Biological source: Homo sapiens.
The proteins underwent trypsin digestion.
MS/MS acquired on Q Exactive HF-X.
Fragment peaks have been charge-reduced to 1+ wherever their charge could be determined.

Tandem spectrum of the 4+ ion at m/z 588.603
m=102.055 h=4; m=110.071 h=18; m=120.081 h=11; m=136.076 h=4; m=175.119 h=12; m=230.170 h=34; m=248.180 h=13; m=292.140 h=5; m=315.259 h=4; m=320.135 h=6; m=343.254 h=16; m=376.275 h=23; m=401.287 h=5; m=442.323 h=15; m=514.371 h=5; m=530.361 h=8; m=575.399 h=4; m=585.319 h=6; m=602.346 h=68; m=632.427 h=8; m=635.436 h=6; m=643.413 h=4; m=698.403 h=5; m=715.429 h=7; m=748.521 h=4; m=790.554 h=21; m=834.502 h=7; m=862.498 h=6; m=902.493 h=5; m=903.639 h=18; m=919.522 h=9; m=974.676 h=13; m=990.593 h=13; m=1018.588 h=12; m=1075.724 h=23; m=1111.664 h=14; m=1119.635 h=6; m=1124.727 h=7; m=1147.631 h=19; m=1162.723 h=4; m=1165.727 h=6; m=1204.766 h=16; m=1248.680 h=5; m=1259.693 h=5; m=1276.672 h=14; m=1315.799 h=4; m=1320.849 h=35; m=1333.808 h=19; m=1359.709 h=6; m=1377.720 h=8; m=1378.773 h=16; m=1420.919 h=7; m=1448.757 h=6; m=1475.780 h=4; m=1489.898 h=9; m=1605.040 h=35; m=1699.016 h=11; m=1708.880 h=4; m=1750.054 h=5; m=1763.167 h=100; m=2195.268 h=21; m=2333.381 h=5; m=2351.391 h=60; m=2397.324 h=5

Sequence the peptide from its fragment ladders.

Precursor neutral mass is 2350.383 Da (m/z 588.603, charge state 4+).

y series from the C-terminal end, starting value H2O + H+ (19.018):
y1 376.275: +357.257 = K(+229.16)
y3 790.554: +414.279 = tentatively G + K(+229.16), order unknown
y4 903.639: +113.085 = L/I
y5 974.676: +71.037 = A
y6 1075.724: +101.048 = T
y7 1204.766: +129.042 = E
y8 1333.808: +129.042 = E
y? 1489.898: +156.090 = tentatively R, or G + V, order unknown
y? 1750.054: +260.156 = tentatively F + L/I, order unknown
Last y -> MH+ (whole peptide): 601.34 = perhaps W + W, after taking off the terminal +229.16

b series, read from the N-terminus, beginning at a proton (1.007):
b? 602.346: +601.339 = perhaps W + W, after taking off the terminal +229.16
b? 715.429: +113.083 = L/I
b? 862.498: +147.069 = F
b? 919.522: +57.024 = G
b? 1018.588: +99.066 = V
b? 1147.631: +129.043 = E
b? 1276.672: +129.041 = E
b? 1377.720: +101.048 = T
b? 1448.757: +71.037 = A

These steps get as far as (601.339 Da)LFGVEETAL(414.279 Da)K[+229.1629], leaving the gaps open. Leu and Ile weigh the same, so both are written L.

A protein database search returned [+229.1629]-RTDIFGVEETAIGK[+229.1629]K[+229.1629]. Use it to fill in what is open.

- [+229.1629]-RTD: calculated 601.339, observed 601.339
- GK[+229.1629]: calculated 414.279, observed 414.279
Peptide mass: 2350.383 Da (calculated).

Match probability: 99%
Explained peaks: b3 at 602.346; parent at 2351.391; whole tag at 230.170; y1 at 376.275; y6 at 1075.724; y3 at 790.554; y8 at 1333.808; b8 at 1147.631; y4 at 903.639; y7 at 1204.766; b9 at 1276.672; y5 at 974.676; a7 at 990.593; b7 at 1018.588; immonium F at 120.081; b6 at 919.522; y10 at 1489.898; b10 at 1377.720; b4 at 715.429; a5 at 834.502; b5 at 862.498; b10-H2O at 1359.709; a8 at 1119.635; b3-NH3 at 585.319; b11 at 1448.757; b6-NH3 at 902.493; b4-NH3 at 698.403; a9 at 1248.680; y12 at 1750.054; immonium E at 102.055; y8-H2O at 1315.799